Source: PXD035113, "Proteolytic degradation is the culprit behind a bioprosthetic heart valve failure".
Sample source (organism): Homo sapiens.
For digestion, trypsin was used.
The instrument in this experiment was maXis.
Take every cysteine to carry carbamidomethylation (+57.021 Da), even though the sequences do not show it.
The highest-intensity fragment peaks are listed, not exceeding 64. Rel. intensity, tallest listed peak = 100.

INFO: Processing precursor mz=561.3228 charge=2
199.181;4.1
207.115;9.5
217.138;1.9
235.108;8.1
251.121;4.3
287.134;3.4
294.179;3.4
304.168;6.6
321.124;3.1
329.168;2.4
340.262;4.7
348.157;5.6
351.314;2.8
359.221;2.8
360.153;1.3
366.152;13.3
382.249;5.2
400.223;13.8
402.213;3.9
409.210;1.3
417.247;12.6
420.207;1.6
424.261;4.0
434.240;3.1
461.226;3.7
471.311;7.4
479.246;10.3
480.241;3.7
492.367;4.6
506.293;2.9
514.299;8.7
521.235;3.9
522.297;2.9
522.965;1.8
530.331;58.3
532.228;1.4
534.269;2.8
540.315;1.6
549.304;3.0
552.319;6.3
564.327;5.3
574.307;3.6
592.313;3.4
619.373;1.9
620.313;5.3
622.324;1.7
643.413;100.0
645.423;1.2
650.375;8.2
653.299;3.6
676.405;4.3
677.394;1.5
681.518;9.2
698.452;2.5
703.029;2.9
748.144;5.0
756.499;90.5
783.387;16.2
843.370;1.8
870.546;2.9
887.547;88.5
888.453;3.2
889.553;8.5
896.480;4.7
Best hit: SFMLLILER
Estimated confidence: almost certain
Mods: none
Theoretical neutral mass: 1120.6315 Da
Taxon: Homo sapiens
Precursor neutral mass: 1120.631 Da
Residues whose order the peaks leave open: S1-F2, L7-R9
Assignments: 207.115: a2 | 235.108: b2 | 287.134: y2-NH3 | 340.262: int LLI | 366.152: b3 | 400.223: y3-NH3 | 417.247: y3 | 461.226: b4-H2O | 530.331: y4 | 552.319: p-H2O++ | 574.307: b5-H2O | 592.313: b5 | 643.413: y5 | 756.499: y6 | 887.547: y7